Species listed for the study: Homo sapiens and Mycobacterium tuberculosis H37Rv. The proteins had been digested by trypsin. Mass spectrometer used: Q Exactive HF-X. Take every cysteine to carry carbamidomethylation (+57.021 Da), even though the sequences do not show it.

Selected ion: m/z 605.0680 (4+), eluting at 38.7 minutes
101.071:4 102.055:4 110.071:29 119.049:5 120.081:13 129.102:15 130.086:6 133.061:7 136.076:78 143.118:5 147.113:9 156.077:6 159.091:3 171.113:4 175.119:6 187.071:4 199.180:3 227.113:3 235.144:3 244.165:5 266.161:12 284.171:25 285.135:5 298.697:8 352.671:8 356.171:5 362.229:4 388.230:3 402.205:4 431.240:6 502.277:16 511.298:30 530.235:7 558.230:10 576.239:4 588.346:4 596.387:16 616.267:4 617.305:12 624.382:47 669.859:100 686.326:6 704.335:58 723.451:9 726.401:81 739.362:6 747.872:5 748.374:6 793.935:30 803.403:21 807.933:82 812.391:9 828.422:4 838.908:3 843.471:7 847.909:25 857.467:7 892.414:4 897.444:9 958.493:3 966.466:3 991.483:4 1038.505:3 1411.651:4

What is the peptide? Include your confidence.
* SRLPGIVAEGRSDLYVSDAFHK: 0.99

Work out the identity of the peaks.
102.055 [imm E], 110.071 [imm H], 120.081 [imm F], 129.102 [y1-H2O], 130.086 [y1-NH3], 136.076 [imm Y], 143.118 [internal GI-CO], 147.113 [y1], 171.113 [internal GI], 187.071 [internal EG], 227.113 [b2-NH3], 266.161 [y2-H2O], 284.171 [y2], 285.135 [internal FH], 352.671 [y6++], 356.171 [internal AFH], 362.229 [b7++], 402.205 [y7++], 431.240 [y3], 502.277 [y4], 511.298 [b5], 596.387 [a6], 617.305 [y5], 624.382 [b6], 669.859 [b13++], 686.326 [y6-H2O], 704.335 [y6], 723.451 [b7], 726.401 [b14++], 739.362 [y13-NH3++], 747.872 [y13++], 748.374 [y13++ isotope], 803.403 [y7], 807.933 [b15++], 812.391 [y14++], 838.908 [y15-H2O++], 847.909 [y15++], 857.467 [b16++], 897.444 [y16++], 958.493 [b18++], 966.466 [y8]

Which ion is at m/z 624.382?
m/z 624.382, ion b6, the first 6 residues (SRLPGI), charge 1+.

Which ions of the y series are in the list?
y1, y2, y3, y4, y5, y6, y7, y8, y13, y14, y15 and y16.

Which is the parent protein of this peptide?
Antithrombin-III (SERPINC1, P41361, Bos taurus), residues 382 to 403.